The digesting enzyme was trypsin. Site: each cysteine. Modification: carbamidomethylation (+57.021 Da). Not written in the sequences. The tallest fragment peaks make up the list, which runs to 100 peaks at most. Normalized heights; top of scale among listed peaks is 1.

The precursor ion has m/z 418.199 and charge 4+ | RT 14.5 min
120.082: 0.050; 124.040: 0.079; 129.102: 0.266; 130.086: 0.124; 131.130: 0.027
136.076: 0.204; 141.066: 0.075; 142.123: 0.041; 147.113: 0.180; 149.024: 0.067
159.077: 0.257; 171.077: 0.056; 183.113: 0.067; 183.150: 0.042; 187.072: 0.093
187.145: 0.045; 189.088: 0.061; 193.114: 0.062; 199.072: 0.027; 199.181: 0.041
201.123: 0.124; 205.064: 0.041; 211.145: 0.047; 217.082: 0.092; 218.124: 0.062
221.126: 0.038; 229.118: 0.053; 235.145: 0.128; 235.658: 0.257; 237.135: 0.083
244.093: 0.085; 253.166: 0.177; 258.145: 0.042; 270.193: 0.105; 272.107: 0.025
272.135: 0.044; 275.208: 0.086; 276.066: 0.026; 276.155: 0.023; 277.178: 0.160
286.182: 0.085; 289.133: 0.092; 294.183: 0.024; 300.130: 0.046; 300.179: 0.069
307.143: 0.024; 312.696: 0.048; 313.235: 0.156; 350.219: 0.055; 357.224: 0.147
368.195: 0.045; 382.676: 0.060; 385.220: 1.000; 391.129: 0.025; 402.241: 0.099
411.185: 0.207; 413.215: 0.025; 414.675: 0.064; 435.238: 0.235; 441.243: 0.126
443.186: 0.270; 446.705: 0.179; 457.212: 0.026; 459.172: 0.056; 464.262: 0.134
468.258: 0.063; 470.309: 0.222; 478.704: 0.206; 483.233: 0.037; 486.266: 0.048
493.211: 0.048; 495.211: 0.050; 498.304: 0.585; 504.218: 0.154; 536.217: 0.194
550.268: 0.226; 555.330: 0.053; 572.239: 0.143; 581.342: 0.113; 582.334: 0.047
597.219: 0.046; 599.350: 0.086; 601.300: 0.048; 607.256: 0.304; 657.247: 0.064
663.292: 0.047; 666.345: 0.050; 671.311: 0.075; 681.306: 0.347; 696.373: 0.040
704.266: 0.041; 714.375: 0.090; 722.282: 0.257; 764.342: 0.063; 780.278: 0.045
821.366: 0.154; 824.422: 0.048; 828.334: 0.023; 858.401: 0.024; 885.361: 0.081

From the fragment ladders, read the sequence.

For the precursor at m/z 418.199 in charge state 4+, the neutral mass is 1668.767 Da.

y-ion series, C-terminus onward, starting at 19.018 (water plus a proton):
y1 147.113: +128.095 = K
y2 275.208: +128.095 = K
y3 435.238: +160.030 = C(+57.02)
y4 550.268: +115.030 = D
y5 681.306: +131.038 = M
y6 828.334: +147.028 = M(+15.99)
y7 885.361: +57.027 = G
Taking the last y ion from MH+ leaves 784.41 = a gap, left open

The b series goes from the N-terminus, and its starting value is a proton (1.007):
b2 270.193: +269.186 = a mass that would fit L/I + R
b3 385.220: +115.027 = D
b4 498.304: +113.084 = L/I
b5 599.350: +101.046 = T
b6 714.375: +115.025 = D

Given the precursor mass, the b ion at 714.375 and the y ion at 885.361 break bonds that are 71.05 apart: A

Together the steps give <gap 269.186>DLTDAGM[+15.9949]MDCKK, with each open stretch written as its mass. Each L may be isoleucine.

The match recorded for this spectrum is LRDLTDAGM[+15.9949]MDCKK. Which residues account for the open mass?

LR weighs 269.185, for the gap of 269.186.
Calculated mass 1668.763 Da; observed 1668.767 Da.

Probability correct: 98%
What each peak is: y1-H2O = 129.102 | y1-NH3 = 130.086 | y1 = 147.113 | int. DA-CO = 159.077 | int. DA = 187.072 | int. TD-CO = 189.088 | b3^2+ = 193.114 | int. TD-H2O = 199.072 | int. DL-CO = 201.123 | int. GM[+15.9949] = 205.064 | int. TD = 217.082 | y3^2+ = 218.124 | int. DL = 229.118 | int. DAG = 244.093 | b2-NH3 = 253.166 | b2 = 270.193 | int. RD = 272.135 | y2 = 275.208 | int. DC = 276.066 | int. CK = 289.133 | b5^2+ = 300.179 | a3 = 357.224 | b3-NH3 = 368.195 | y6-CH4SO^2+ = 382.676 | b3 = 385.220 | int. DAGM[+15.9949] = 391.129 | y7-CH4SO^2+ = 411.185 | b8-NH3^2+ = 413.215 | y6^2+ = 414.675 | y3 = 435.238 | y7^2+ = 443.186 | y8-CH4SO^2+ = 446.705 | a4 = 470.309 | y8^2+ = 478.704 | int. RDLT = 486.266 | b4 = 498.304 | y9-CH4SO^2+ = 504.218 | y9^2+ = 536.217 | y4 = 550.268 | b5-H2O = 581.342 | b5 = 599.350 | y5-H2O = 663.292 | y5 = 681.306 | b6-H2O = 696.373 | b6 = 714.375 | y6-CH4SO = 764.342 | y7-CH4SO = 821.366 | b8-H2O = 824.422 | y6 = 828.334 | y7 = 885.361